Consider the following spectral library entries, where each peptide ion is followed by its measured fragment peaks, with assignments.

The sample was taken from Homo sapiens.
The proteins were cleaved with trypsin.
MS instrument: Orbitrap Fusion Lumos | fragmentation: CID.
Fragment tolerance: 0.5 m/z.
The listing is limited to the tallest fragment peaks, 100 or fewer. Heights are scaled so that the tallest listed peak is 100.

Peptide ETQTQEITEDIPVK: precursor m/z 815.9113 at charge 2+
238.1(4%);
256.2(4%);
294.2(4%);
300.1(3%);
325.1(5%);
328.2(5%);
343.2(31%) y3+;
355.1(16%);
356.1(8%);
406.4(5%);
407.2(4%);
424.1(14%);
425.2(13%);
426.3(3%);
428.3(4%);
442.3(4%) b4-H2O+;
444.2(4%);
454.4(4%);
456.4(6%) y4+;
461.3(7%);
469.1(4%);
470.4(6%);
500.2(4%);
502.9(4%);
509.4(4%);
513.3(3%);
520.5(3%);
537.3(7%);
538.3(23%);
555.0(4%);
556.3(4%);
560.5(4%);
570.3(3%) b5-H2O+;
571.3(8%);
573.5(4%);
586.1(6%);
588.1(8%);
589.1(4%);
600.2(3%);
603.1(11%);
603.8(3%);
605.0(38%);
607.2(7%);
624.2(3%);
632.1(4%);
639.2(5%);
646.9(3%);
649.1(3%);
665.4(5%);
678.1(5%);
680.0(9%);
681.2(4%);
682.4(3%);
688.4(5%);
699.3(13%) b6-H2O+;
700.2(8%);
705.8(3%);
717.3(4%) b6+;
723.7(3%);
727.0(3%);
734.9(5%);
753.0(3%);
754.4(4%);
755.5(3%);
756.3(5%);
768.2(4%);
770.4(4%);
775.1(3%);
779.4(7%);
780.4(4%);
785.2(3%);
794.2(5%);
795.5(5%);
796.2(7%);
797.5(100%);
798.3(40%);
799.0(18%);
801.5(10%) y7+;
802.5(6%);
807.4(10%);
808.6(4%);
830.4(5%) b7+;
914.7(4%);
915.6(5%);
1007.5(4%);
1024.2(5%);
1042.6(3%);
1043.6(9%) y9+;
1044.6(4%) y9+ M+1;
1060.7(4%);
1154.5(4%);
1157.5(4%) b10-H2O+;
1171.4(4%);
1175.5(4%) b10+;
1190.6(3%);
1270.6(15%) b11-H2O+;
1271.5(5%);
1272.9(4%);
1288.8(8%) b11+;
1289.6(7%) b11+ M+1
How sure: 99%